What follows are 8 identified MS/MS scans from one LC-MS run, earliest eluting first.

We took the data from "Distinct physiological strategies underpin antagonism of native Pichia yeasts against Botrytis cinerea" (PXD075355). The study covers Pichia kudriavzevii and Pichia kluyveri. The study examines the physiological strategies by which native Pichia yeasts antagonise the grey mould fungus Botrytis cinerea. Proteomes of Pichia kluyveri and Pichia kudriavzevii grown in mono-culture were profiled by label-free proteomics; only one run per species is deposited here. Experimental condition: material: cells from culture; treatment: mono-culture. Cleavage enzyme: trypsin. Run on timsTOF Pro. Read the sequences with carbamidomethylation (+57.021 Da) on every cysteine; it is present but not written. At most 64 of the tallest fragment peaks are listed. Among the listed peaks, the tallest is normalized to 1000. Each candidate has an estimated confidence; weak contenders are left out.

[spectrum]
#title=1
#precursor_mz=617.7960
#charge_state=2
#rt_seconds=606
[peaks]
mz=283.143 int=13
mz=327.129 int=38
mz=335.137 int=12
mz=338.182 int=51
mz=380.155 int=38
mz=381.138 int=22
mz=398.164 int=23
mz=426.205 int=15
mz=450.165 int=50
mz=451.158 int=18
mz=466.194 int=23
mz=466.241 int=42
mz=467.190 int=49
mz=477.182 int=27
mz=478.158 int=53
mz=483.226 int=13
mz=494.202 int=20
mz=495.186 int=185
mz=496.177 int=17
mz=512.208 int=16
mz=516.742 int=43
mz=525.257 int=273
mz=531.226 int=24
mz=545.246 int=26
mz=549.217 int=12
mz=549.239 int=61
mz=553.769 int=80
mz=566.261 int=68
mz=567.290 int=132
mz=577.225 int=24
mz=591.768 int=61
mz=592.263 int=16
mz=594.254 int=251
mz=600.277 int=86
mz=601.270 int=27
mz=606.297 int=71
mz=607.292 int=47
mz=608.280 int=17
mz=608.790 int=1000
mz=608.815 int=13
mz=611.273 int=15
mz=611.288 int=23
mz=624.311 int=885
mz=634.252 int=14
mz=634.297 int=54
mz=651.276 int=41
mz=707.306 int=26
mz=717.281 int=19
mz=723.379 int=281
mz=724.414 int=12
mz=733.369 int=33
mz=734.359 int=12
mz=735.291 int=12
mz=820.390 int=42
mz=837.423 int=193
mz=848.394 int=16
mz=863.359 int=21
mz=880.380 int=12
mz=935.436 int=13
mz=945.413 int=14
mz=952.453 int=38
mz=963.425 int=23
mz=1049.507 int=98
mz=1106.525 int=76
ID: QGPDNVGTQYR, 0.99
PTMs: none | Elemental formula: C51H79N17O19 | Calculated mass: 1233.5738 Da | Matched intensity: 81% | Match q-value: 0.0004 | Measured neutral mass: 1233.577 Da | Residues whose order the peaks leave open: Y10-R11
Explained peaks: 608.790: prec-H2O^2 | 624.311: y5 | 723.379: y6 | 525.257: y9^2 | 594.254: b6-NH3 | 837.423: y7 | 495.186: b5-NH3 | 567.290: y4 | 1049.507: y9 | 553.769: y10^2 | 1106.525: y10 | 606.297: y5-H2O | 338.182: y2 | 607.292: y5-NH3 | 516.742: y9-NH3^2 | 466.241: y3 | 820.390: y7-NH3 | 651.276: b7-NH3 | 380.155: b4-H2O | 327.129: int PDN | 952.453: y8 | 545.246: y10-NH3^2 | 398.164: b4 | 381.138: b4-NH3 | 494.202: b5-H2O | 512.208: b5 | 611.273: b6 | 283.143: b3 | 935.436: y8-NH3 | 880.380: b9-NH3

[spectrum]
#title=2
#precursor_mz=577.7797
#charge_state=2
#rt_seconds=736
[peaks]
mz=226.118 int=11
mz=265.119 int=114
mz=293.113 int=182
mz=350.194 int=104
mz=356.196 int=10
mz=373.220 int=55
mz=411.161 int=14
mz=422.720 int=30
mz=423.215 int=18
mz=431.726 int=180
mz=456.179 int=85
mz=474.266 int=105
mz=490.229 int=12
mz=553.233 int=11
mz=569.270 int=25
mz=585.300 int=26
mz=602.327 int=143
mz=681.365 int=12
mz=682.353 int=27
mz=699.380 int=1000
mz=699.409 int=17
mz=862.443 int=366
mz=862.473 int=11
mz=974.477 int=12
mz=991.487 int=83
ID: YEYPQTPTR, 0.99
PTMs: none | Elemental formula: C52H75N13O17 | Calculated mass: 1153.5404 Da | Matched intensity: 98% | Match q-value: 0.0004 | Measured neutral mass: 1153.545 Da | Residues whose order the peaks leave open: P7-R9
Explained peaks: 699.380: y6 | 862.443: y7 | 293.113: b2 | 431.726: y7^2 | 602.327: y5 | 265.119: a2 | 474.266: y4 | 350.194: y6^2 | 456.179: b3 | 991.487: y8 | 373.220: y3 | 422.720: y7-H2O^2 | 682.353: y6-NH3 | 585.300: y5-NH3 | 569.270: prec-NH3^2 | 423.215: y7-NH3^2 | 490.229: int YPQT | 681.365: y6-H2O | 226.118: int PQ | 553.233: b4 | 356.196: y3-NH3

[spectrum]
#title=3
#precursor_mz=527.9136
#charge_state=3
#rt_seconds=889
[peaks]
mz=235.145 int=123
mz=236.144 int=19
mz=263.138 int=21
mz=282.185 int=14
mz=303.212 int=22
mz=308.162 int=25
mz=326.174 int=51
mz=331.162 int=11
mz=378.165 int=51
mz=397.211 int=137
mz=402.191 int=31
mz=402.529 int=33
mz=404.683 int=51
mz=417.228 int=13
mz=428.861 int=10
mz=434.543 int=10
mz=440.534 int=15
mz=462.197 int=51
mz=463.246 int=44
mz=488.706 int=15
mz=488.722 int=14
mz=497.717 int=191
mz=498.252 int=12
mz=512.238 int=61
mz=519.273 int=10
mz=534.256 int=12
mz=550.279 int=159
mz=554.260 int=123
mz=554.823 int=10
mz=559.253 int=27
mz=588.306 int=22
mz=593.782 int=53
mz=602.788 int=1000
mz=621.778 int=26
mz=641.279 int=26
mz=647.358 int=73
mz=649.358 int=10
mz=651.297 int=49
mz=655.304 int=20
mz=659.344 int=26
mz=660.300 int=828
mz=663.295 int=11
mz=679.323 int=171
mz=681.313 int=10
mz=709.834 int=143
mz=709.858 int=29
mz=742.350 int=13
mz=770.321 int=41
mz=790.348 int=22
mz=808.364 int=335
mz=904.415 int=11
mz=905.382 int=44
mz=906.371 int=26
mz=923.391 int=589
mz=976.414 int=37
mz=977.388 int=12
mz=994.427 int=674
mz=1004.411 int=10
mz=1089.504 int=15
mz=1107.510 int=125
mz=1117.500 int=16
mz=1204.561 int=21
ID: YVDPLADEESCKR, 0.99
PTMs: only the fixed ones | Elemental formula: C66H104N18O25S | Calculated mass: 1580.7141 Da | Matched intensity: 91% | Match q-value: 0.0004 | Measured neutral mass: 1580.719 Da | Residues whose order the peaks leave open: K12-R13
Explained peaks: 602.788: y10^2 | 660.300: y11^2 | 994.427: y8 | 923.391: y7 | 808.364: y6 | 497.717: y8^2 | 679.323: y5 | 550.279: y4 | 709.834: y12^2 | 397.211: int DPLA | 1107.510: y9 | 235.145: a2 | 554.260: y9^2 | 593.782: y10-H2O^2 | 326.174: int DPL | 378.165: b3 | 404.683: y6^2 | 462.197: y7^2 | 651.297: y11-H2O^2 | 905.382: y7-H2O | 463.246: y3 | 976.414: y8-H2O | 402.529: y10^3+i | 402.191: y10^3 | 906.371: y7-NH3 | 659.344: b6 | 303.212: y2 | 588.306: b5 | 790.348: y6-H2O | 263.138: b2 | 1204.561: y10 | 440.534: y11^3 | 1089.504: y9-H2O | 488.706: y8-H2O^2 | 977.388: y8-NH3 | 331.162: y5-H2O^2

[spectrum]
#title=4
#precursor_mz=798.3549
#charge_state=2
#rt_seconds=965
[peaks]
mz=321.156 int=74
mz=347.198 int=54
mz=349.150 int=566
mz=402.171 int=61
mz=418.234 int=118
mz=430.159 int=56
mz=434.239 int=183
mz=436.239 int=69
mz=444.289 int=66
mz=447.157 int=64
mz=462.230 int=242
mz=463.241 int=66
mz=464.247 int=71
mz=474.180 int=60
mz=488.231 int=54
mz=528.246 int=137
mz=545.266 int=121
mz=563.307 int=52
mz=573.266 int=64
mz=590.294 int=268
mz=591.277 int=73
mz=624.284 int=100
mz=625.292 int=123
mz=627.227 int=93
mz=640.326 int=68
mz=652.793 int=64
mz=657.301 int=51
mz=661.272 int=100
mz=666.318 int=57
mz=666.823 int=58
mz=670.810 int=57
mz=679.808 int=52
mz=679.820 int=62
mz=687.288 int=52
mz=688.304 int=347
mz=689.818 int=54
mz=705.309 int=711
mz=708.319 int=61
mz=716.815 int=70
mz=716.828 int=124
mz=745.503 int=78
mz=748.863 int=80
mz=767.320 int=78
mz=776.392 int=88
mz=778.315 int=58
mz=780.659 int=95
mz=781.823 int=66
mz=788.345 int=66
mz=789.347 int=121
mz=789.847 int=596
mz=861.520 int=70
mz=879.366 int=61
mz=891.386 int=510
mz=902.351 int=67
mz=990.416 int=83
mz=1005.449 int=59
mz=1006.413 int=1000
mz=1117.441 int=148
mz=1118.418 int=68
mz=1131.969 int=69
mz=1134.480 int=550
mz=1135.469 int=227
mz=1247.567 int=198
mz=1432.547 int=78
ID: YGQLQDWNEDAEK, 0.99
PTMs: none | Elemental formula: C69H98N18O26 | Calculated mass: 1594.6900 Da | Matched intensity: 66% | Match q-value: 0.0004 | Measured neutral mass: 1594.695 Da | Residues whose order the peaks leave open: A11-K13
Explained peaks: 1006.413: y8 | 705.309: b6 | 789.847: prec-NH3^2 | 349.150: b3 | 1134.480: b9 | 891.386: b7 | 688.304: y11^2 | 590.294: b5 | 462.230: b4 | 1247.567: y10 | 434.239: a4 | 1117.441: b9-NH3 | 789.347: prec-H2O^2 | 624.284: y10^2 | 1432.547: b12-NH3 | 321.156: a3 | 716.815: y12^2 | 573.266: b5-NH3 | 708.319: y12-NH3^2 | 1005.449: b8 | 430.159: int NEDA | 347.198: y3 | 679.808: y11-NH3^2 | 687.288: y6-H2O

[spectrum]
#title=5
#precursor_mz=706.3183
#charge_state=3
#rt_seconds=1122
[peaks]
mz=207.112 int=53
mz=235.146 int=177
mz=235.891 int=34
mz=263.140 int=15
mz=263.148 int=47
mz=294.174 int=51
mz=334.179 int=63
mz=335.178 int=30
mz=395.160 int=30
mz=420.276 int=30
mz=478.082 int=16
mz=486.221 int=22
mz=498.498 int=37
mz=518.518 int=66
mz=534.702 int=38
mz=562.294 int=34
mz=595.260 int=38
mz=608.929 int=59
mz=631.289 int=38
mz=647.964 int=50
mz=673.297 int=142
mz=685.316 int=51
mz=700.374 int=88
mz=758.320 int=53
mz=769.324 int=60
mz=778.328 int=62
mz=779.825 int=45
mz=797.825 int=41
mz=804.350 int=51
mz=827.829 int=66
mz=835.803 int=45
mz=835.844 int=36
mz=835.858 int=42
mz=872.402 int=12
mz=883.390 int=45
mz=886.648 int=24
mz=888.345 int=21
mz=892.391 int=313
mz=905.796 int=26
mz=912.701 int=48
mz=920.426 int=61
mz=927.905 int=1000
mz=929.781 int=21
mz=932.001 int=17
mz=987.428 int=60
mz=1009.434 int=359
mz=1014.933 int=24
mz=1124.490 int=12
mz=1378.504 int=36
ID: VYALDTESNHDACM[Oxidation]SLFK, 0.90
PTMs: oxidation on M14 | Elemental formula: C90H137N23O32S2 | Calculated mass: 2115.9241 Da | Matched intensity: 64% | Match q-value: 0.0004 | Measured neutral mass: 2115.933 Da | Residues whose order the peaks leave open: T6-N9, A12-K18
Explained peaks: 927.905: y16^2 | 1009.434: y17^2 | 892.391: y15^2 | 235.146: a2 | 673.297: y17^3 | 334.179: b3 | 778.328: y13^2 | 987.428: y8 | 769.324: y13-H2O^2 | 883.390: y15-H2O^2 | 595.260: y15^3 | 835.844: y14^2 | 562.294: b5 | 263.140: b2 | 872.402: y7 | 1124.490: y9

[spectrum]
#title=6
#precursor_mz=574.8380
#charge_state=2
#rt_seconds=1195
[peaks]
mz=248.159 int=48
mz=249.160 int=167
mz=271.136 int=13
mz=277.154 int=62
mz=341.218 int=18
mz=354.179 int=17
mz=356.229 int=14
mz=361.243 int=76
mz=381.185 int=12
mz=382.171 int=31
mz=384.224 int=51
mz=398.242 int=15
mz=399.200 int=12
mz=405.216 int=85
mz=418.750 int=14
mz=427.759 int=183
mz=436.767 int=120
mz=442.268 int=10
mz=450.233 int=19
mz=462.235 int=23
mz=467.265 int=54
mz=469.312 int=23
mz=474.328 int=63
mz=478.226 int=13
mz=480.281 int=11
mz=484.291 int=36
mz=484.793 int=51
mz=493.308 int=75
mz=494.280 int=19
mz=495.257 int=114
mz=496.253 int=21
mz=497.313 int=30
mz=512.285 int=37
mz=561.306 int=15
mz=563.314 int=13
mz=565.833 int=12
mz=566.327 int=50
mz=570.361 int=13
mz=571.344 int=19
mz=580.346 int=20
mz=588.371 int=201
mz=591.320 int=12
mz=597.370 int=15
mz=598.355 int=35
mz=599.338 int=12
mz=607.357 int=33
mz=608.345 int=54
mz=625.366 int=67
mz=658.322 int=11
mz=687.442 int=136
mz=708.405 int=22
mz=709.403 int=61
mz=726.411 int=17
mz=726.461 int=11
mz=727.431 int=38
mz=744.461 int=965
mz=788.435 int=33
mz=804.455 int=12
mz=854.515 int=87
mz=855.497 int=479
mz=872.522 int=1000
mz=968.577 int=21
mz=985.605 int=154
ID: YLQGVNILTK, 0.99
PTMs: none | Elemental formula: C53H89N13O15 | Calculated mass: 1147.6601 Da | Matched intensity: 84% | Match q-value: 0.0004 | Measured neutral mass: 1147.661 Da | Residues whose order the peaks leave open: T9-K10
Explained peaks: 872.522: y8 | 744.461: y7 | 855.497: y8-NH3 | 588.371: y5 | 427.759: y8-H2O^2 | 249.160: a2 | 985.605: y9 | 687.442: y6 | 436.767: y8^2 | 854.515: y8-H2O | 405.216: b3 | 361.243: y3 | 493.308: y9^2 | 474.328: y4 | 277.154: b2 | 384.224: int GVNI | 484.793: y9-NH3^2 | 566.327: prec-NH3^2 | 248.159: y2 | 727.431: y7-NH3 | 484.291: y9-H2O^2 | 788.435: b7 | 462.235: b4 | 968.577: y9-NH3 | 571.344: y5-NH3 | 341.218: int NIL | 398.242: int LQGV | 561.306: b5 | 570.361: y5-H2O | 565.833: prec-H2O^2 | 399.200: int QGVN | 658.322: b6-NH3 | 726.461: y7-H2O | 442.268: int NILT

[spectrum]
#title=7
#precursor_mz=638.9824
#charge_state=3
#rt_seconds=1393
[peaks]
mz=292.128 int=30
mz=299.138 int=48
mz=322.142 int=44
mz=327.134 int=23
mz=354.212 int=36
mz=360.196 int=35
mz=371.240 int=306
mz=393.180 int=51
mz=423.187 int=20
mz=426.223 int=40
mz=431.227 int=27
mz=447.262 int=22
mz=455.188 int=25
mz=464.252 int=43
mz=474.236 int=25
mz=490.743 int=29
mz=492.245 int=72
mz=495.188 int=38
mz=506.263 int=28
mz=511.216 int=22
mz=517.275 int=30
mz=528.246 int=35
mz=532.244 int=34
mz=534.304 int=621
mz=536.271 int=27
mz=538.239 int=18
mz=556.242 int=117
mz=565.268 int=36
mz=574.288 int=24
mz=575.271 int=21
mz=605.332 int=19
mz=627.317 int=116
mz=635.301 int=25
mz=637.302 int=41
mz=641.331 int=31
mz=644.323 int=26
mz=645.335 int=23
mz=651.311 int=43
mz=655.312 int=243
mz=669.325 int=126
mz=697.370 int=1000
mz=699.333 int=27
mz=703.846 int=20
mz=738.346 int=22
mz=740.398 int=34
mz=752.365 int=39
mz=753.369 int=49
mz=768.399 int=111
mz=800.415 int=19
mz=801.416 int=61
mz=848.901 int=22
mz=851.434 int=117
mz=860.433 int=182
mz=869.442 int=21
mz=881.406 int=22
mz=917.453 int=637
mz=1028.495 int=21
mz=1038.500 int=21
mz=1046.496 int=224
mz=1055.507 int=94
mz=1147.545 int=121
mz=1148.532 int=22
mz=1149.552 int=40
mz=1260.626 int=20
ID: VTGYAYLTEGYYYPVR, 0.99
PTMs: none | Elemental formula: C92H127N19O26 | Calculated mass: 1913.9200 Da | Matched intensity: 79% | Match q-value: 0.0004 | Measured neutral mass: 1913.925 Da | Residues whose order the peaks leave open: V1-A5, P14-R16
Explained peaks: 697.370: y5 | 917.453: y7 | 534.304: y4 | 371.240: y3 | 655.312: b6 | 1046.496: y8 | 860.433: y6 | 1147.545: y9 | 851.434: b8-H2O | 627.317: a6 | 768.399: b7 | 1055.507: b10 | 492.245: b5 | 393.180: int TGYA | 299.138: int YY-CO | 322.142: int TGY | 464.252: a5 | 637.302: b6-H2O | 565.268: y9-H2O^2 | 354.212: y3-NH3 | 740.398: a7 | 292.128: int GYA | 517.275: y4-NH3 | 474.236: b5-H2O | 327.134: int YY | 848.901: y14-H2O^2 | 869.442: b8 | 1028.495: y8-H2O | 1260.626: y10

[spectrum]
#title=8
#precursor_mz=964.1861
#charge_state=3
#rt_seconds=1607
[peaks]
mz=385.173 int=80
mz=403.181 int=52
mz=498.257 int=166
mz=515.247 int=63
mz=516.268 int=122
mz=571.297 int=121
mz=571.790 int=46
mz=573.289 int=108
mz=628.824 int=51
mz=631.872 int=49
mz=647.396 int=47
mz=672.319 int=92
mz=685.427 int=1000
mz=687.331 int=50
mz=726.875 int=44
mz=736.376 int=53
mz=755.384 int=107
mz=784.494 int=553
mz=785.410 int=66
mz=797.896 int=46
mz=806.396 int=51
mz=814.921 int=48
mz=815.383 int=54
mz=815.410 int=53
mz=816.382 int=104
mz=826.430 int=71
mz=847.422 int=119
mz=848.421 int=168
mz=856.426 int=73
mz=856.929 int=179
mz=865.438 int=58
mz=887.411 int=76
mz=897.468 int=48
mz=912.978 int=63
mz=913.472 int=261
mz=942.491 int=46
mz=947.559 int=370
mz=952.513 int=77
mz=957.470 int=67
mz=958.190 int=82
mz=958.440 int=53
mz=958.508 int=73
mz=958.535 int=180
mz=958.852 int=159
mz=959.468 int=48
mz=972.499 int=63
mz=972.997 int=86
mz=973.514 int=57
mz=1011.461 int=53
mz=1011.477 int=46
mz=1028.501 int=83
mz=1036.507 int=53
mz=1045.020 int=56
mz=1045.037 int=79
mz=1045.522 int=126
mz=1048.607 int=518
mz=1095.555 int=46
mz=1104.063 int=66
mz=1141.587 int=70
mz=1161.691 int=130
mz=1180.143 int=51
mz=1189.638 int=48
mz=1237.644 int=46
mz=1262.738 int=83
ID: TEATLGNGAAAALLDTGTTLTYVPTNLLK, 0.99
PTMs: none | Elemental formula: C127H212N32O44 | Calculated mass: 2889.5335 Da | Matched intensity: 54% | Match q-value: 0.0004 | Measured neutral mass: 2889.536 Da | Residues whose order the peaks leave open: T1-T4, G8-A11, L14-T18, P24-K29
Explained peaks: 685.427: y6 | 784.494: y7 | 1048.607: y9 | 947.559: y8 | 958.535: y18-H2O^2 | 498.257: b5-H2O | 1161.691: y10 | 516.268: b5 | 573.289: b6 | 1028.501: b12 | 1262.738: y11 | 958.190: prec-H2O^3 | 385.173: b4-H2O | 958.508: prec-NH3^3 | 1141.587: b13 | 957.470: b11 | 403.181: b4 | 687.331: b7 | 631.872: y11^2 | 1237.644: b14-NH3 | 1011.477: b12-NH3